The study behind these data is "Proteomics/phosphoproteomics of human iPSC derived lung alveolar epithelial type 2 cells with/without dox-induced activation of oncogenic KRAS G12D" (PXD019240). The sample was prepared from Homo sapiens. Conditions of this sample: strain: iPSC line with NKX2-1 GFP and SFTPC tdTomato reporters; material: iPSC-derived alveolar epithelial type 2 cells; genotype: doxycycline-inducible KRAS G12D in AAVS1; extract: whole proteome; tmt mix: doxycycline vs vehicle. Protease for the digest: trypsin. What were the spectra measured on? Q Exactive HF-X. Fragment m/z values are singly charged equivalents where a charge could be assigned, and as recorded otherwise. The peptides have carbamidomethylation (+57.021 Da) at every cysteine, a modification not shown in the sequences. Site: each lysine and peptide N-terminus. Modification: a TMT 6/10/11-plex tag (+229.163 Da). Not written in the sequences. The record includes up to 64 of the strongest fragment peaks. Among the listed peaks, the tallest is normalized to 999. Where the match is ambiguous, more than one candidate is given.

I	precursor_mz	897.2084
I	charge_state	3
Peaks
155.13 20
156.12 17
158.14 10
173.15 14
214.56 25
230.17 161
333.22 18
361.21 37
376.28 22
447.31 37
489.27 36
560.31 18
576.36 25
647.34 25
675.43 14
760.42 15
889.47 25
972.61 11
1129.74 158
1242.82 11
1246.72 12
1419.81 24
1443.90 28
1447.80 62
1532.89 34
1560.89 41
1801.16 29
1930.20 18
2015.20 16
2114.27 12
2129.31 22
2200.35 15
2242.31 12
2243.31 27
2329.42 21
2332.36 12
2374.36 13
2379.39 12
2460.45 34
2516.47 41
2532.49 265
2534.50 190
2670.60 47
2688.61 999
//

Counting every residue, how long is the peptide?
A total of 17 residues.

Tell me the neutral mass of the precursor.
The value is 2688.603 Da, the product of (m/z − 1.00728) and 3.

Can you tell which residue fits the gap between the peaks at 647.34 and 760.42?
Taking the difference yields 113.08, in agreement with leucine or isoleucine (L/I), residue mass 113.08.

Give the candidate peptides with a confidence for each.
MQASIEKGGSLPKVEAK
Estimated probability: 99%
Runners-up: nothing close

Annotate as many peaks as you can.
230.17 [cleaved tag], 333.22 [a1], 361.21 [b1], 376.28 [y1], 447.31 [y2], 489.27 [b2], 560.31 [b3], 576.36 [y3], 647.34 [b4], 675.43 [y4], 760.42 [b5], 889.47 [b6], 1129.74 [y6], 1242.82 [y7], 1246.72 [b7], 1419.81 [a10], 1443.90 [y10], 1447.80 [b10], 1532.89 [a11], 1560.89 [b11], 1801.16 [y11], 1930.20 [y12], 2015.20 [b13], 2114.27 [b14], 2243.31 [b15], 2329.42 [y16]

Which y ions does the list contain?
y1, y2, y3, y4, y6, y7, y10, y11, y12 and y16.

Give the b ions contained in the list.
b1, b2, b3, b4, b5, b6, b7, b10, b11, b13, b14 and b15.

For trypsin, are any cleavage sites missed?
n = 2; after K7 and K13.

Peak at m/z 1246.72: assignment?
The peak at m/z 1246.72 is assigned to b7, which represents the first 7 residues (MQASIEK), charge 1+.